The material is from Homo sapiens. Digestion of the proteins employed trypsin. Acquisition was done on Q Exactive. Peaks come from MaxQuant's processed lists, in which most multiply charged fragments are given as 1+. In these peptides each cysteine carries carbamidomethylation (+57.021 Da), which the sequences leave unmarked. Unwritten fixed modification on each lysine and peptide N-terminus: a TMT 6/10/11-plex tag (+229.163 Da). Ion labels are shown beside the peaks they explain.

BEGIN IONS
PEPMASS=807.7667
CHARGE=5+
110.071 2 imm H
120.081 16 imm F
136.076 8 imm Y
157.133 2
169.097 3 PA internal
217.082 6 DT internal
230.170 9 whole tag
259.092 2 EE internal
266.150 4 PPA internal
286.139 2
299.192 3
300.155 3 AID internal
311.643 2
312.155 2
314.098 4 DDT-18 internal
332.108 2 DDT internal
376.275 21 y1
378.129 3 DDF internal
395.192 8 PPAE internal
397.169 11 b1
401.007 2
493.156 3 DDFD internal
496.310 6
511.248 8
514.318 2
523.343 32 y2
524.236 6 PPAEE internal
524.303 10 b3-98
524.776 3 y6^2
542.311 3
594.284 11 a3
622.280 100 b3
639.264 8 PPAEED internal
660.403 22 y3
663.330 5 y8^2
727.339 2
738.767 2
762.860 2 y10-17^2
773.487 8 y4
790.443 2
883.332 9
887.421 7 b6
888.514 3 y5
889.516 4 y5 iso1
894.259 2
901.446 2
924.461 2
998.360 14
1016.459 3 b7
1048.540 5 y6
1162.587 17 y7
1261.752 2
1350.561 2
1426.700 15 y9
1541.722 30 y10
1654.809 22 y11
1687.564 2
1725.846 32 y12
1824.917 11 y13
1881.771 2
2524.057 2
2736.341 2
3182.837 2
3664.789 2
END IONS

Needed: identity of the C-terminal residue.
K, lysine.

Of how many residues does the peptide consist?
It contains 30 residues.

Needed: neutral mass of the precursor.
A neutral mass of 4033.797 Da follows from (m/z − 1.00728) × 5.

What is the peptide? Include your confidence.
S(ph)PQPPAEEDEDDFDDTLVAIDTYNCDLHFK
Posterior probability: 0.99